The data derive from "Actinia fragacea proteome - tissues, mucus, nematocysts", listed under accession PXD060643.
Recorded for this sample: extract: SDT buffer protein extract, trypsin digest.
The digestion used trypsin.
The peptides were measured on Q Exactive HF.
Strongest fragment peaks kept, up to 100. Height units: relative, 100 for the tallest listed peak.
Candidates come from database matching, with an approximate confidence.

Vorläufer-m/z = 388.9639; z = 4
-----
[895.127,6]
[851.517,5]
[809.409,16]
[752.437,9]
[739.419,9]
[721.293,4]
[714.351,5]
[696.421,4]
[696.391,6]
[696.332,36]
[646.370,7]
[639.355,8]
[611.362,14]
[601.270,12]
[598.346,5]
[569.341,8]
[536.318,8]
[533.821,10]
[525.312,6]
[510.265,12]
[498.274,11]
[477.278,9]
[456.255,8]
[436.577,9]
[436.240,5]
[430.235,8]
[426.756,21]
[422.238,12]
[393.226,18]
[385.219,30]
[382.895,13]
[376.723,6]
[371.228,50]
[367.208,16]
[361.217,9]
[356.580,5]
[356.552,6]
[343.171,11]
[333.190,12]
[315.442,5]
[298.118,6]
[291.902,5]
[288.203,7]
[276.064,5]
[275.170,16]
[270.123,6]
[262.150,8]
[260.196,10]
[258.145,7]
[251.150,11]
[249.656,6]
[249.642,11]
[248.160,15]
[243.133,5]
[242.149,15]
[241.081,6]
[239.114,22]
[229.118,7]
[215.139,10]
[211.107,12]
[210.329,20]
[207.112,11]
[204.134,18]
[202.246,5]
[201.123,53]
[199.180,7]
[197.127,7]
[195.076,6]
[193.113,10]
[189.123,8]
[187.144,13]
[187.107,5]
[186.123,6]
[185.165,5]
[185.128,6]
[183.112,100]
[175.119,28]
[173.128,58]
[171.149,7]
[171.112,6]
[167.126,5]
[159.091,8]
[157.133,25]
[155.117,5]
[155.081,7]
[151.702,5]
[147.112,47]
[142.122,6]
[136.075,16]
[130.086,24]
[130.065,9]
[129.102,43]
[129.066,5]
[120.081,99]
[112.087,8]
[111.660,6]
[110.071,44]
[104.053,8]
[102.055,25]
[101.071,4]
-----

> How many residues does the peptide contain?
It contains 13 residues.

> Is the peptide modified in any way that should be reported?
Negative.

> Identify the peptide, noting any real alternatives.
EVEELRADLIHTK
Chance of being right: 99%

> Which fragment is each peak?
147.112 y1, 248.160 y2, 385.219 y3, 193.113 y3 2+, 249.656 y4 2+, 477.278 y8 2+, 533.821 y9 2+, 598.346 y10 2+, 229.118 b2, 129.102 y1-H2O, 130.086 y1-NH3, 367.208 y3-H2O, 525.312 y9-NH3 2+, 211.107 b2-H2O, 809.409 b7-H2O, 102.055 a1, 201.123 a2, 343.171 int RAD, 456.255 int LRAD, 110.071 imm H, 112.087 imm R-NH3

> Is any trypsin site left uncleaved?
Count: 1. Location: after R6.